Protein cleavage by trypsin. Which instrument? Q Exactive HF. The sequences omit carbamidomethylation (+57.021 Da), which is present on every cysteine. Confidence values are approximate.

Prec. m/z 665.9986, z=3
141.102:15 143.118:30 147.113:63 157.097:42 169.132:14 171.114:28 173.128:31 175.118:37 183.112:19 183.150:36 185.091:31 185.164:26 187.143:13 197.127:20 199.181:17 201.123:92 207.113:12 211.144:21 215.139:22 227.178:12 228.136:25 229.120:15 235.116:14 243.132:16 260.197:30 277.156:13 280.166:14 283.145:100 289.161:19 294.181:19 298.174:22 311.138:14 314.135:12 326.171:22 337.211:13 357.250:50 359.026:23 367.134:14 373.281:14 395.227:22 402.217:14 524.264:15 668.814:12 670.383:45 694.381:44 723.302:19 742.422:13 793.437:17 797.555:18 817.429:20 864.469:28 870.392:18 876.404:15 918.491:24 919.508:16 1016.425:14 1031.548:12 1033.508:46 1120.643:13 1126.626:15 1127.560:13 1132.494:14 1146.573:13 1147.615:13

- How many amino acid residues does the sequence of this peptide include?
  The peptide is 17 residues long.

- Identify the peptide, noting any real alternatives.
  1. DLQDNHFYVAVGLETFK: very strong, 99%

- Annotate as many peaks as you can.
  m/z 147.113: y1
m/z 201.123: a2
m/z 229.120: b2
m/z 277.156: y2-NH3
m/z 294.181: y2
m/z 367.134: int(DNH)
m/z 395.227: y3
m/z 524.264: y4
m/z 694.381: y6
m/z 723.302: b6
m/z 793.437: y7
m/z 864.469: y8
m/z 1016.425: b8-NH3
m/z 1126.626: y10
m/z 1132.494: b9